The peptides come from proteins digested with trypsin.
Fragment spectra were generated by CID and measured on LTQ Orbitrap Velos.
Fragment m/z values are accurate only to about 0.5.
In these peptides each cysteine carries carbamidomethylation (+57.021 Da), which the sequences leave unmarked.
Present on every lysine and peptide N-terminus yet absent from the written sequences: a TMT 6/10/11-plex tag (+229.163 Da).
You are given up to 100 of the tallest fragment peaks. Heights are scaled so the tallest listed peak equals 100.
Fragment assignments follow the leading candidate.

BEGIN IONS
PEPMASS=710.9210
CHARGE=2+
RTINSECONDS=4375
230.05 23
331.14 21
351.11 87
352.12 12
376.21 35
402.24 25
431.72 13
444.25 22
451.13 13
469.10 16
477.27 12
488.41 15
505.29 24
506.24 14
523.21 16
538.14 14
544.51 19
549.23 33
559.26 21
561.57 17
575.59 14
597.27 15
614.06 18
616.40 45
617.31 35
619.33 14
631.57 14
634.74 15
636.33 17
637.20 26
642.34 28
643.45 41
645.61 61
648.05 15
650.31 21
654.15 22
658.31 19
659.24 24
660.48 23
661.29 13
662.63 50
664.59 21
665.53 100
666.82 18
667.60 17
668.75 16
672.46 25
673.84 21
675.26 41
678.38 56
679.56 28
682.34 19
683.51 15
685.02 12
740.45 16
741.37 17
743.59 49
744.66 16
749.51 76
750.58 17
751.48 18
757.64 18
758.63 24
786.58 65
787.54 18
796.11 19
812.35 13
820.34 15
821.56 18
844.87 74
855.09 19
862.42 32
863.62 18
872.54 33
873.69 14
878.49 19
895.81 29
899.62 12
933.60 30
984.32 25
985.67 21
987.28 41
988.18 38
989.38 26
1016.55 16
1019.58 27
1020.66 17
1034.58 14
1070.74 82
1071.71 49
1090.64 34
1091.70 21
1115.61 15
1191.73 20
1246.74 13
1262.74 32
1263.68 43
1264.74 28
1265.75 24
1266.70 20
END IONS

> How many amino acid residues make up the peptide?
Residues: 11.

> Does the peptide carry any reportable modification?
No, nothing to report.

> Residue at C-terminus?
Arginine (R)

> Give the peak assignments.
749.51  b5
678.38  b4
743.59  y7
1090.64  y10
549.23  b3
872.54  y8
862.42  b6
933.60  b7
679.56  b4 isotope
1019.58  y9
402.24  b2
672.46  y6
331.14  b1
650.31  a4
559.26  y5
1091.70  y10 isotope
863.62  b6 isotope
750.58  b5 isotope
1020.66  y9 isotope
744.66  y7 isotope
1016.55  b8-H2O
1115.61  b9-H2O
488.41  y4
873.69  y8 isotope
1034.58  b8
1246.74  b10

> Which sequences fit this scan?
{"TAFEALATVLR": "99%"}

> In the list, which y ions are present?
y4, y5, y6, y7, y8, y9 and y10.

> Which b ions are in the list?
b1, b2, b3, b4, b5, b6, b7, b8 and b10.

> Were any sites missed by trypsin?
The peptide contains none.